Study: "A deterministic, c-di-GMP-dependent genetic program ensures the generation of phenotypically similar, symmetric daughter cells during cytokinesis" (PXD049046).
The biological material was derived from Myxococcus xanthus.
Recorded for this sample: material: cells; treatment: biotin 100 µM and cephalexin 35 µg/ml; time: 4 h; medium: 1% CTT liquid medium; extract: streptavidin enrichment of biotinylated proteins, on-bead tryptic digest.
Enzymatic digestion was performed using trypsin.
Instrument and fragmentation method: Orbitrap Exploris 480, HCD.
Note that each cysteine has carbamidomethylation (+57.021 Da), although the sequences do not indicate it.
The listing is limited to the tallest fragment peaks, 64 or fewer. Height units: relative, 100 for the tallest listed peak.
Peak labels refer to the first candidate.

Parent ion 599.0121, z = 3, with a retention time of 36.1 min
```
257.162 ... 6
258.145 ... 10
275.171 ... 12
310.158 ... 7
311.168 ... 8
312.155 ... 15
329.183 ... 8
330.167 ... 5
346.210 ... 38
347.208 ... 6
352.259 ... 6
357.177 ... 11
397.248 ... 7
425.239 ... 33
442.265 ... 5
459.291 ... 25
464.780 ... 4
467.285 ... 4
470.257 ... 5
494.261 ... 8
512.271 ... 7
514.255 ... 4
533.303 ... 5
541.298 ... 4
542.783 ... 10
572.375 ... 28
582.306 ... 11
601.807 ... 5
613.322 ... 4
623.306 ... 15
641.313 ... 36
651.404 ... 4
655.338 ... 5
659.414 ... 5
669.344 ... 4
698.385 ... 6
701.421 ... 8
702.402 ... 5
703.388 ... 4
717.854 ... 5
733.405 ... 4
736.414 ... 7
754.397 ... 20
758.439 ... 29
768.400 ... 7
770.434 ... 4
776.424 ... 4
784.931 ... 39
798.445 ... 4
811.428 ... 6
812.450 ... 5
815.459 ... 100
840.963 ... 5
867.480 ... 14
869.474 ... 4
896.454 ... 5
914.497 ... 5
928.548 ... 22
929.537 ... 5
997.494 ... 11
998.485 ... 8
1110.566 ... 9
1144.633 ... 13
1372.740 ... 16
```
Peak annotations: 257.16 -> y2-H2O, 258.15 -> y2-NH3, 275.17 -> y2, 312.16 -> int(PVN[+0.9840]), 329.18 -> y3-NH3, 330.17 -> int(LSE), 346.21 -> y3, 357.18 -> int(ELGG), 425.24 -> int(IPVN[+0.9840]), 442.27 -> y4-NH3, 459.29 -> y4, 464.78 -> y9++, 512.27 -> int(PVN[+0.9840]LS), 572.38 -> y5, 641.31 -> int(PVN[+0.9840]LSE), 651.40 -> b6, 701.42 -> y6, 736.41 -> y14++, 758.44 -> y7, 776.42 -> y15-NH3++, 784.93 -> y15++, 798.45 -> y8-NH3, 815.46 -> y8, 867.48 -> b8, 928.55 -> y9, 1144.63 -> y11, 1372.74 -> y13
Shortlist:
#1 IIPVN[+0.9840]LSELGGELIAQK | strong, 95%
PTMs: deamidation on N5 | Error: +0.3 ppm | Bond coverage: 12 of 16 | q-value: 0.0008 | Protein: TIGR00266 family protein (MXAN_0412, Q1DF90) | Precursor neutral mass: 1794.014 Da | Stretches of unproven order: N5-L6, S7-E8, Q16-K17